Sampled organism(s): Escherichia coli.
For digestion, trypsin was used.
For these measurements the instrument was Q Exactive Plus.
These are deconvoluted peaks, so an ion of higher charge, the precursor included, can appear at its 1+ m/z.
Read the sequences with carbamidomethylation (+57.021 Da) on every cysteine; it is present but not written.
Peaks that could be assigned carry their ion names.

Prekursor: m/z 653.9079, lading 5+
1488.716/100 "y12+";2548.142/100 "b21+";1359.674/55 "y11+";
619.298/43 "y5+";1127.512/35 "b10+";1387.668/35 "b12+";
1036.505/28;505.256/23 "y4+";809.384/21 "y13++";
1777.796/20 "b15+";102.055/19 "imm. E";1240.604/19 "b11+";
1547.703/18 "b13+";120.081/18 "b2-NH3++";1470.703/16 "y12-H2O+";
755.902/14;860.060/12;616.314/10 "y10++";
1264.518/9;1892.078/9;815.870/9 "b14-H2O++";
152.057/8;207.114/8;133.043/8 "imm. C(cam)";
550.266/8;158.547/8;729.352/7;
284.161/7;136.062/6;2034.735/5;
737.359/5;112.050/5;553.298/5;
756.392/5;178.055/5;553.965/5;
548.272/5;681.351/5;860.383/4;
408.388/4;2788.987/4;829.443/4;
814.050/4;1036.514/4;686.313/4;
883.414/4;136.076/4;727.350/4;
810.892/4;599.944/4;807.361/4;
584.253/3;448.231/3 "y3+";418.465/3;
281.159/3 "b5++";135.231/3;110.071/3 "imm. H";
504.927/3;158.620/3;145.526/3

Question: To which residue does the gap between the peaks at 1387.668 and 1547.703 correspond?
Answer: Difference 160.035, in line with cysteine (C) with carbamidomethylation (residue mass 160.031).

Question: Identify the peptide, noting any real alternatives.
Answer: VRGFTQDDAHIFCTEEQIRDEVNGCIR (confidence 99%)

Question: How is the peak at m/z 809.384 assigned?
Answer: Ion: y13++. m/z: 809.384. Corresponds to the last 13 residues (EEQIRDEVNGCIR), charge 2+.

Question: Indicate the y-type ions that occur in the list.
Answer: y3, y4, y5, y10, y11, y12 and y13.

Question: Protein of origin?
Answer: Threonine--tRNA ligase (thrS, Q8XE27), residues 376 to 402.

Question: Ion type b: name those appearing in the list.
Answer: b5, b10, b11, b12, b13, b15 and b21.